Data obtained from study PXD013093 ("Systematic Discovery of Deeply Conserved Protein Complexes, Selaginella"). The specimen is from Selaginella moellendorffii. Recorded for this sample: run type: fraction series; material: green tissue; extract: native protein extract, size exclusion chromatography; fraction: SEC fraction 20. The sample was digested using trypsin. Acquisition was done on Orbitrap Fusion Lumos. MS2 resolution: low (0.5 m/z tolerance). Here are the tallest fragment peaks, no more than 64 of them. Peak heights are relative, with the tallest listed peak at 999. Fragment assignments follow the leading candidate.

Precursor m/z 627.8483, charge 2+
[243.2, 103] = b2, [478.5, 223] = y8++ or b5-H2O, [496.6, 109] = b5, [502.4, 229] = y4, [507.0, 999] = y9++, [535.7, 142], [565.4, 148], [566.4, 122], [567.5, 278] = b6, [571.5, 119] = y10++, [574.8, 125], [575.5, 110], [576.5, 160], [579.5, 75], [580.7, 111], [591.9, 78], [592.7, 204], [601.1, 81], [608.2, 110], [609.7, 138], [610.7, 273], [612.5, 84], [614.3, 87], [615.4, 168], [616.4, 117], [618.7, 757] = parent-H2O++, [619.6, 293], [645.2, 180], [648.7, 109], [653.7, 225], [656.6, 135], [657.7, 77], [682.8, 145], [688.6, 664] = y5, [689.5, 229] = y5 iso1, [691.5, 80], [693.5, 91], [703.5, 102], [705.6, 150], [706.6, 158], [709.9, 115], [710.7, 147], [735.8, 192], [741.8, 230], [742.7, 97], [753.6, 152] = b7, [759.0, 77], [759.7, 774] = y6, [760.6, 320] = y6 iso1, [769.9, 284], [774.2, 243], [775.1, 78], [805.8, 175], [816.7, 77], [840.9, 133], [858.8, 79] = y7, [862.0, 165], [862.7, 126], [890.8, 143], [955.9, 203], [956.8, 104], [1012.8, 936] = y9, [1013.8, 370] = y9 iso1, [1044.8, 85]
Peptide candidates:
- LEGPVAWDVLR (confidence 99%)
Formula: C58H91N15O16
Calculated mass: 1253.6768 Da
Error: +4.2 ppm
Explained intensity: 48%
Backbone bonds with an ion: 6 of 10
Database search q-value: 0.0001
Residues whose order the peaks leave open: G3-P4, D8-R11